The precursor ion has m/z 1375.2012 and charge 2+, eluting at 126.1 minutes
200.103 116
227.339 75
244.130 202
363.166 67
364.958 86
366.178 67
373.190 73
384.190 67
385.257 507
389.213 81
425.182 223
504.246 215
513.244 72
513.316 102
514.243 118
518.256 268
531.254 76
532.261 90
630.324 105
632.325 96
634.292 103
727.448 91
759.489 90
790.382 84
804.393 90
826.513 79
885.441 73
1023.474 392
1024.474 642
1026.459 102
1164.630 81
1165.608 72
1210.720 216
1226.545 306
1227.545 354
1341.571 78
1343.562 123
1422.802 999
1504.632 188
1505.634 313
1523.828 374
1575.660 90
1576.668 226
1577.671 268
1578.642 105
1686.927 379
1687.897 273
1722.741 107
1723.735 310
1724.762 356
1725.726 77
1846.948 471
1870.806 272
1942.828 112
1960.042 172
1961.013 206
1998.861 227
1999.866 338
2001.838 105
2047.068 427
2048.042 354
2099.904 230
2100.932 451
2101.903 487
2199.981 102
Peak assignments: b2 (200.103) | y3 (385.257) | b5-H2O (425.182) | y4 (513.316) | y6 (727.448) | b8 (790.382) | y7 (826.513) | b9-H2O (885.441) | y11 (1210.720) | b11 (1226.545) | b11 13C (1227.545) | y13 (1422.802) | y14 (1523.828) | y15 (1686.927) | y16 (1846.948) | y17 (1960.042) | y18 (2047.068)
Potential peptides: {"AQAGDFLSLC[Carbamidomethyl]YTPDLAAEVTLQPIR": "99%"}
Chemical formula: C122H193N31O39S | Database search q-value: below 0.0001 | Species: Paracoccus denitrificans | Precursor neutral mass: 2748.388 Da

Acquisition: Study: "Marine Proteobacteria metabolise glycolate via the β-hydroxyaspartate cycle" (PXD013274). Organism(s): Paracoccus denitrificans PD1222. Sample details: strain: PD1222; material: cells; time: mid-exponential phase; extract: SDS lysate, tryptic peptides (SP3). The protein sample was treated with trypsin for digestion. Spectra from Q Exactive.